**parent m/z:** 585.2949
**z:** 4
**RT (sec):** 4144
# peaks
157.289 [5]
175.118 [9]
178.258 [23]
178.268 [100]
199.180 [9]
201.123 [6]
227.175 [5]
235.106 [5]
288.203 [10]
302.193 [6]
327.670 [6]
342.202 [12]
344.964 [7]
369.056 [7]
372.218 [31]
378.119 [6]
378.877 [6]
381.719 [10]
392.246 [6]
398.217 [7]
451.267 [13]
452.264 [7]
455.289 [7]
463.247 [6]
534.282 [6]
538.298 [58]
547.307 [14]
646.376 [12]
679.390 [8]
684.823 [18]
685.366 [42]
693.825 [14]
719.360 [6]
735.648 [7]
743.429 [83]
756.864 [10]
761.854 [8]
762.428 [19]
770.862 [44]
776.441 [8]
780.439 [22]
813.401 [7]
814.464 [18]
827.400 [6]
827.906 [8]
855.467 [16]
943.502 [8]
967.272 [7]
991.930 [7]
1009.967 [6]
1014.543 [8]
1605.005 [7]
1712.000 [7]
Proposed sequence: SLLHGDFHTFSSGPGLFSYIR
Assignment confidence: 90%
Elemental formula: C109H156N28O30
Calculated monoisotopic mass: 2337.1542 Da
Precursor mass error: -1.6 ppm
Protein: Amino acid transporter heavy chain SLC3A2 (SLC3A2, A0A2I3N0V4)
Position in protein: 505-525
Neutral mass: 2337.150 Da
Peak assignments:
  175.118 y1 +R
  288.203 y2 +I
  538.298 y4 +SY
  685.366 y5 +F
  855.467 y7 +GL
  201.123 b2 +SL
  451.267 b4 +LH
  693.825 b13++
  770.862 b15++ +PG
  827.400 b16++ +L
  780.439 y6-H2O
  684.823 b13-H2O++
  761.854 b15-H2O++
  827.906 b16++ isotope

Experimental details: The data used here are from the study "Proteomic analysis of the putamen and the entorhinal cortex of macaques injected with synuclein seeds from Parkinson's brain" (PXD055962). Baboons were injected in the striatum with small or large alpha-synuclein proteopathic seeds purified from Parkinson's disease brains to study prion-like spreading in primates. Proteomics of the putamen (local) and entorhinal cortex (distant) was performed to assess temporal and spatial responses to seed injection. The sample: organism: Papio (baboon). Digest: trypsin. The peptide ions were fragmented by HCD; the mass spectrometer was Orbitrap Fusion Lumos.